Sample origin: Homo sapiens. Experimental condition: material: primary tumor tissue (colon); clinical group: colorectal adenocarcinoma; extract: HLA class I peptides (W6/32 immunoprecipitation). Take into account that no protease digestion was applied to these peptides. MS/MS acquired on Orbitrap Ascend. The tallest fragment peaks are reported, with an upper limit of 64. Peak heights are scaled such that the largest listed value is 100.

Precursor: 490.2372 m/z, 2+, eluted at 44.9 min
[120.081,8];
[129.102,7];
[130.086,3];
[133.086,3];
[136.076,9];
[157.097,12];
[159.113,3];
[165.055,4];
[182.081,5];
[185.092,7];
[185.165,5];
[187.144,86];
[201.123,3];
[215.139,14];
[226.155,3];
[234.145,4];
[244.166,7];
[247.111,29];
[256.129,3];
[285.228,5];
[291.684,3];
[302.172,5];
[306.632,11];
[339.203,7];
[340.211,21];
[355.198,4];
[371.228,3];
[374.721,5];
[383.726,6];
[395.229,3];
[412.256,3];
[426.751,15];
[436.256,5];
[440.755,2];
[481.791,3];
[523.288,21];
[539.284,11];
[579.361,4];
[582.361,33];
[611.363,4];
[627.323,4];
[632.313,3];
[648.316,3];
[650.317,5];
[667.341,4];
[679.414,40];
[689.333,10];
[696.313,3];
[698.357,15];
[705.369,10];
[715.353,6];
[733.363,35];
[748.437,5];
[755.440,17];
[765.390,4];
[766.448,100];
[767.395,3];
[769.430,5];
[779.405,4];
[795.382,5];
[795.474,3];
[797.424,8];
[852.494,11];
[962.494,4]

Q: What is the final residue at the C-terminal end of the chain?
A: Methionine [M].

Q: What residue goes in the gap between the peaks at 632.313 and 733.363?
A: The residue mass of threonine (T) is 101.048, which matches the gap of 101.050.

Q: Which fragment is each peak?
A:
120.08  immonium F
157.10  a2
185.09  b2
247.11  y2
632.31  b6
648.32  y6
705.37  a7
715.35  b7-18
733.36  b7
795.38  y7

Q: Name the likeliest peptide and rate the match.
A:
- SPFRSGTPM, 98%
Likely interfering peptide: TISPPLQPK (2+, m/z 490.79): b2 215.14, y2 244.17, b3 302.17, y5 582.36, y6 679.41, y7 766.45